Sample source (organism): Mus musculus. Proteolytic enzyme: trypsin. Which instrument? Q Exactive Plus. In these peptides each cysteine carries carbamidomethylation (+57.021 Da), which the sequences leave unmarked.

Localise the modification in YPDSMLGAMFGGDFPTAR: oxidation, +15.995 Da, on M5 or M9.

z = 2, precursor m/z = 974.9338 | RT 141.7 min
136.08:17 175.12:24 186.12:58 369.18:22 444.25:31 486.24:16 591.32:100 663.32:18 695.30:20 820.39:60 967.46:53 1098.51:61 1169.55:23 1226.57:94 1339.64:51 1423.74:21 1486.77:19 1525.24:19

Judged by y10 at 1098.51, y12 at 1226.57 and y13 at 1339.64, the fit is to M5 and not to M9. The modification lies on M5, hence YPDSM[Oxidation]LGAMFGGDFPTAR.

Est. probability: 99%
Peak assignments: 136.08 -> imm(Y); 175.12 -> y1; 444.25 -> y4; 591.32 -> y5; 820.39 -> y8; 967.46 -> y9; 1098.51 -> y10; 1169.55 -> y11; 1226.57 -> y12; 1339.64 -> y13